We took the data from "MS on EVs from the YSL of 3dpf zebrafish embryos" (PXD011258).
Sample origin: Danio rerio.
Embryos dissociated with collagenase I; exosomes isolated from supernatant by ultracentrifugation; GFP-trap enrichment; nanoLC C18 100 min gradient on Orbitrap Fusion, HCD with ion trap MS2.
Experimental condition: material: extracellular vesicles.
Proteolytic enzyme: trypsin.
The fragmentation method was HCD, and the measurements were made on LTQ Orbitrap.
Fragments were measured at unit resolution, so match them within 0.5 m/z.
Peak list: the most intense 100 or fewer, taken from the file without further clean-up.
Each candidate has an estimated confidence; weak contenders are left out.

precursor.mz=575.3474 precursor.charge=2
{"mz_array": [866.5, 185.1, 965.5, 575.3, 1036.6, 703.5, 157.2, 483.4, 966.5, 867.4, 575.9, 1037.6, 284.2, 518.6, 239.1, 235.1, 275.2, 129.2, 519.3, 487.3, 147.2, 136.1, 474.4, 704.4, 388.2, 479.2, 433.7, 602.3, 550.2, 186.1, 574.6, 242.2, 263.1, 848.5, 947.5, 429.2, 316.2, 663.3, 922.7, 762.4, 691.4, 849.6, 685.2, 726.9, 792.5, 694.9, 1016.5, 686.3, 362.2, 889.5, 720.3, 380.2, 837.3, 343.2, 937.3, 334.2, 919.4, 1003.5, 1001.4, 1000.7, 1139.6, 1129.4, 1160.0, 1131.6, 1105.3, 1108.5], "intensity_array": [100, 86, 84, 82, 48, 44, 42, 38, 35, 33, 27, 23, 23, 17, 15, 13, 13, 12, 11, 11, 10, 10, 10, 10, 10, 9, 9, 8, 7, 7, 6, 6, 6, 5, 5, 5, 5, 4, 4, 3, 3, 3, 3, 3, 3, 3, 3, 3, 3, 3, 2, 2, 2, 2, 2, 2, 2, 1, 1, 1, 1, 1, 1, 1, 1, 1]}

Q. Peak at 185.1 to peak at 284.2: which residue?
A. The spacing of 99.1 matches valine (V), whose residue mass is 99.1.

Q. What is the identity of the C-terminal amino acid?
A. K (lysine).

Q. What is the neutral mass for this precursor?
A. 1148.680 Da, where the mass equals 2 times (m/z − 1.00728).

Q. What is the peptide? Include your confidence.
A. IAVYTDVLKK
Reliability: almost certain

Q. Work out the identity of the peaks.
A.
| m/z | ion |
|---|---|
| 129.2 | y1-H2O |
| 136.1 | immonium Y |
| 147.2 | y1 |
| 157.2 | a2 |
| 185.1 | b2 |
| 275.2 | y2 |
| 284.2 | b3 |
| 343.2 | y6-H2O++ |
| 388.2 | y3 |
| 429.2 | b4-H2O |
| 433.7 | y7++ |
| 474.4 | y8-H2O++ |
| 483.4 | y8++ |
| 487.3 | y4 |
| 602.3 | y5 |
| 663.3 | b6 |
| 703.5 | y6 |
| 704.4 | y6 iso1 |
| 762.4 | b7 |
| 848.5 | y7-H2O |
| 849.6 | y7-H2O iso1 |
| 866.5 | y7 |
| 867.4 | y7 iso1 |
| 947.5 | y8-H2O |
| 965.5 | y8 |
| 966.5 | y8 iso1 |
| 1036.6 | y9 |
| 1037.6 | y9 iso1 |

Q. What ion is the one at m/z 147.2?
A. You are looking at y1 at m/z 147.2, which corresponds to the last residue (K), charge 1+.

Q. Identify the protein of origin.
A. Large ribosomal subunit protein uL13 (rpl13a, Q1LYB7), residues 191 to 200.

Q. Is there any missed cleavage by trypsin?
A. Missed after K9; count 1.